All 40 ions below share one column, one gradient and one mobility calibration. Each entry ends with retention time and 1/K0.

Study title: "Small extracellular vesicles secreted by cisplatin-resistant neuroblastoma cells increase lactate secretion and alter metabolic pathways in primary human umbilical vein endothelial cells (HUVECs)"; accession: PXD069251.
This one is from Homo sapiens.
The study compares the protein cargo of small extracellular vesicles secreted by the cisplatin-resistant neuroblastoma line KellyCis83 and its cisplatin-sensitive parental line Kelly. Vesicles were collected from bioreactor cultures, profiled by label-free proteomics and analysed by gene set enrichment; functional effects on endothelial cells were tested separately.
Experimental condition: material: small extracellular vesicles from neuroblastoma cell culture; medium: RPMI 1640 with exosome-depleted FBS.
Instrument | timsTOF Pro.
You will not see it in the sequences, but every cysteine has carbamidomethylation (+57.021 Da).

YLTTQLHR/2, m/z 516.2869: 13.5 min, 1/K0 0.867
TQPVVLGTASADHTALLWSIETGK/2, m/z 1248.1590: 43.9 min, 1/K0 1.402
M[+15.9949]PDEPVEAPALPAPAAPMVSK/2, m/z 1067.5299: 37.4 min, 1/K0 1.197
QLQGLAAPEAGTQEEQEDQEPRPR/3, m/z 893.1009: 22.2 min, 1/K0 1.084
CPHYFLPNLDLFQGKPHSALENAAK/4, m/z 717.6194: 39.2 min, 1/K0 1.017
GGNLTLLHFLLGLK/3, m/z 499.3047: 55.7 min, 1/K0 0.780
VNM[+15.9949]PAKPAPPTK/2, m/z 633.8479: 9.9 min, 1/K0 0.931
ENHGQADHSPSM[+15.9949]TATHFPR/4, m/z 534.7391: 10.3 min, 1/K0 0.815
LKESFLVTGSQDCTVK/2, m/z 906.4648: 24.8 min, 1/K0 1.114
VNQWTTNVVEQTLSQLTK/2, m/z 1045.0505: 54.7 min, 1/K0 1.226
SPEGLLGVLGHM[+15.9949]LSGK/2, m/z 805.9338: 43.2 min, 1/K0 1.113
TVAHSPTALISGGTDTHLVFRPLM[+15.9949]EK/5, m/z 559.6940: 33.8 min, 1/K0 0.882
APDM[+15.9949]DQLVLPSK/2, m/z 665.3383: 25.2 min, 1/K0 0.959
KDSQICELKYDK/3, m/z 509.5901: 13.0 min, 1/K0 0.803
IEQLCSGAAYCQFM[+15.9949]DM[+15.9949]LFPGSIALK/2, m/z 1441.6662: 50.8 min, 1/K0 1.389
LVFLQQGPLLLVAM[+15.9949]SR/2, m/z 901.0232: 53.5 min, 1/K0 1.133
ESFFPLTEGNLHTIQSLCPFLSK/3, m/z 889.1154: 53.8 min, 1/K0 1.009
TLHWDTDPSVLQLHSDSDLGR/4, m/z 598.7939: 35.7 min, 1/K0 0.887
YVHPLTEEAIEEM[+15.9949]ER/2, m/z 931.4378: 23.7 min, 1/K0 1.114
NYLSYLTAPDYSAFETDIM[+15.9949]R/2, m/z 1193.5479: 50.2 min, 1/K0 1.261
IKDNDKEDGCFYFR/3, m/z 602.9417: 19.6 min, 1/K0 0.861
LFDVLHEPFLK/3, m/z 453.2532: 43.7 min, 1/K0 0.823
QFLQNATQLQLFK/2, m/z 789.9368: 43.4 min, 1/K0 1.060
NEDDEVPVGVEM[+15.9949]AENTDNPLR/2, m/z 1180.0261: 33.7 min, 1/K0 1.201
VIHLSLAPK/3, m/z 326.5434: 22.8 min, 1/K0 0.729
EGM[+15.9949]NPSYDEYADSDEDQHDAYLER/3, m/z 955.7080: 24.9 min, 1/K0 0.996
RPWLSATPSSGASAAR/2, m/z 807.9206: 19.0 min, 1/K0 1.049
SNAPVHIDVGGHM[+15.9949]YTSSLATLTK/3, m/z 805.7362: 31.4 min, 1/K0 0.969
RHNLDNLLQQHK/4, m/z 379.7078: 12.3 min, 1/K0 0.720
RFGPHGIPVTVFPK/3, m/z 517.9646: 28.9 min, 1/K0 0.864
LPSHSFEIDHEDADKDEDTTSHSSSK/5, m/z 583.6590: 14.4 min, 1/K0 0.867
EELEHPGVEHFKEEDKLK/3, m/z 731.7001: 16.9 min, 1/K0 0.908
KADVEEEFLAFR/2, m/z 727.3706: 35.9 min, 1/K0 0.994
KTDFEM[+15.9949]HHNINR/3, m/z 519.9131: 8.0 min, 1/K0 0.789
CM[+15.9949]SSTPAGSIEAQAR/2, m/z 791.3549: 16.6 min, 1/K0 1.013
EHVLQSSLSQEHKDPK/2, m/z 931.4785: 10.1 min, 1/K0 1.177
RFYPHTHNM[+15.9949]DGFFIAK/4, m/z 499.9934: 20.2 min, 1/K0 0.846
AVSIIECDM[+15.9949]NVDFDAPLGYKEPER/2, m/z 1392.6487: 39.4 min, 1/K0 1.384
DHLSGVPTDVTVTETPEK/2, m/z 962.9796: 26.3 min, 1/K0 1.157
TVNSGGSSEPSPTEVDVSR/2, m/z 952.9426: 19.4 min, 1/K0 1.087